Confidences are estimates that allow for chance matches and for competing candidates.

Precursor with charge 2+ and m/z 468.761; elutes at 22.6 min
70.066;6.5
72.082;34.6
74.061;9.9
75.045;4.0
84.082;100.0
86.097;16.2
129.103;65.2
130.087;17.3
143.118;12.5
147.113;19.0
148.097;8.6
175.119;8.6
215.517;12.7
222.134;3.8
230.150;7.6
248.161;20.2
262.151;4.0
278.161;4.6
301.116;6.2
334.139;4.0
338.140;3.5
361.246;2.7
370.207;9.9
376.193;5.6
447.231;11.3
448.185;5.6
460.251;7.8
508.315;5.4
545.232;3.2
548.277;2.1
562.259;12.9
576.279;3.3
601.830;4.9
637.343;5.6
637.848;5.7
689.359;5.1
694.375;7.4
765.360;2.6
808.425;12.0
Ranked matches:
- KNADFITK (secure)
Molecular formula: C42H69N11O13
Intensity explained: 65%
Backbone bonds with an ion: 6 of 7
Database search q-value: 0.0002
From protein: RNA helicase (PF3D7_1445900, Q8IL13)
Taxon: Plasmodium falciparum
Interpreted peaks: immonium T (74.061), immonium K-17 (84.082), immonium L/I (86.097), y1-18 (129.103), y1-17 (130.087), y1 (147.113), y2-18 (230.150), y2 (248.161), internal-NAD (301.116), internal-ADF (334.139), y3 (361.246), internal-NADF (448.185), parent-17^2 (460.251), y4 (508.315), b5 (576.279), b6 (689.359), y6 (694.375), y7 (808.425)

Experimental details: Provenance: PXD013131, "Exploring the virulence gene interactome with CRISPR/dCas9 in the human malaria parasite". Sample organism: Plasmodium falciparum 3D7. The study identifies proteins associated with var virulence gene regulatory elements in Plasmodium falciparum by targeting a tagged, catalytically inactive Cas9 to var promoters or introns, cross-linking, and immunoprecipitating chromatin for label-free proteomics. A non-targeted dCas9 strain served as background control, with replicate immunoprecipitations per strain. The sample: strain: 3D7. Protein digestion was performed with trypsin. Recorded with HCD fragmentation (instrument: Q Exactive HF-X).